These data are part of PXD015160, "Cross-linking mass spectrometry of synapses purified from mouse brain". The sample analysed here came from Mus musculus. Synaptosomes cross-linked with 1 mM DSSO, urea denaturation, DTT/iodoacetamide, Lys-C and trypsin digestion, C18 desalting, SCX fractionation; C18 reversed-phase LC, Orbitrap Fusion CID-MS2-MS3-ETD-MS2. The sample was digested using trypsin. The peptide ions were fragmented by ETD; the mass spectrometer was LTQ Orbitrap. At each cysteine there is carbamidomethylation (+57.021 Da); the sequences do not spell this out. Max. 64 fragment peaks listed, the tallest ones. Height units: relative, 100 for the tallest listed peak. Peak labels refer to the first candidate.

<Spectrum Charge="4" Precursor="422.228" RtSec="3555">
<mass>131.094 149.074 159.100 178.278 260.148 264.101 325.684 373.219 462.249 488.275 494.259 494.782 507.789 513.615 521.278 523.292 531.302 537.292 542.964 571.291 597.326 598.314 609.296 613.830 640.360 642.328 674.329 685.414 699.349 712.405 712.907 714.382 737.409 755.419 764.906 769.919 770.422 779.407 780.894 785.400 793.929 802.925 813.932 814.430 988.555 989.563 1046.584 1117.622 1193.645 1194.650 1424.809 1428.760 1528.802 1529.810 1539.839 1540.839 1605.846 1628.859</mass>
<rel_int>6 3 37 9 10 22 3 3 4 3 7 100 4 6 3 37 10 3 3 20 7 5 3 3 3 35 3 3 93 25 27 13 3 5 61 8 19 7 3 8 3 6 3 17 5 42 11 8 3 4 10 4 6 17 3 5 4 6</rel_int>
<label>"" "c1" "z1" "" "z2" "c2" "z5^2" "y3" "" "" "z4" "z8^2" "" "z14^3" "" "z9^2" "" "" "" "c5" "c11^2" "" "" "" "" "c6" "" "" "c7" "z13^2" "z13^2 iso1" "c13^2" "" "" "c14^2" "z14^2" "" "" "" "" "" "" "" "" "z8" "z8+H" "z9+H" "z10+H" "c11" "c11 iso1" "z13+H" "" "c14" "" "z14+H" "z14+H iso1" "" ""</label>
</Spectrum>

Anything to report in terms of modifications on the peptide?
Negative.

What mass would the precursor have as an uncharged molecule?
1684.883 Da; that is (m/z − 1.00728) times 4.

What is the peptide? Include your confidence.
MDLPPAGQPLRHPTR
How sure: 99%